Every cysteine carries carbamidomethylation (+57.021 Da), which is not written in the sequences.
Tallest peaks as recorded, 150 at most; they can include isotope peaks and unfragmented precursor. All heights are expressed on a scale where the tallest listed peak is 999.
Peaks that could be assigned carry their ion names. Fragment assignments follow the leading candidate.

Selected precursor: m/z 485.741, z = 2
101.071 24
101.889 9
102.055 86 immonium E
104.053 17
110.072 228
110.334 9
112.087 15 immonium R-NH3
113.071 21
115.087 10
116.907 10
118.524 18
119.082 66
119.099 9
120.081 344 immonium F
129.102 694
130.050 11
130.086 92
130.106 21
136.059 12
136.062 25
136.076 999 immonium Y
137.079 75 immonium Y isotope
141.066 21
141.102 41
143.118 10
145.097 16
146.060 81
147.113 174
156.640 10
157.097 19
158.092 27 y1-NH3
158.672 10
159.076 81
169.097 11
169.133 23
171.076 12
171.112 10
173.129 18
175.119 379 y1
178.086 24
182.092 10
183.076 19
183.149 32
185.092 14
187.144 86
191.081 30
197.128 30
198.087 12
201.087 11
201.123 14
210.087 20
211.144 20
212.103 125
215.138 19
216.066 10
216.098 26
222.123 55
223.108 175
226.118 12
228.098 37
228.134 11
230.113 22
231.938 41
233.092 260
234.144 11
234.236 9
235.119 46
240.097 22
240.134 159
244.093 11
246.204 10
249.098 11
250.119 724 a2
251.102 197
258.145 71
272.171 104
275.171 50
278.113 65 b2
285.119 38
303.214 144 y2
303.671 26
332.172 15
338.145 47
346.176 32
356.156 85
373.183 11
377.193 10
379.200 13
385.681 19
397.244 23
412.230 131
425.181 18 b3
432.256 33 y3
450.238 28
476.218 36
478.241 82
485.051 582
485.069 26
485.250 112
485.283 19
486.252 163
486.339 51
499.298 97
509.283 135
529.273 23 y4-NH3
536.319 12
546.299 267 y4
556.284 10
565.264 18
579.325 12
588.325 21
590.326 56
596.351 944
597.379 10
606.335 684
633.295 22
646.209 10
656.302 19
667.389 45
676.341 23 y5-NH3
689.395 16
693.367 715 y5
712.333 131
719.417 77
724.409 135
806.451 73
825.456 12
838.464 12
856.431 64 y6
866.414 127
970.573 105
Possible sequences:
1) NYFNEKR (almost certain, 99%)
Mods: none; Chemical formula: C43H63N13O13; Calculated monoisotopic mass: 969.4668 Da; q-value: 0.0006; From protein: Small ribosomal subunit protein mS31 (Mrps31, Q61733); Protein positions: 367-373; Order not fixed by the main ion series: none

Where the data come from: This sample is of Mus musculus origin. Cleaved with trypsin. The mass spectrometer used for acquisition was Q Exactive HF. Peaks come from MaxQuant's processed lists, in which most multiply charged fragments are given as 1+.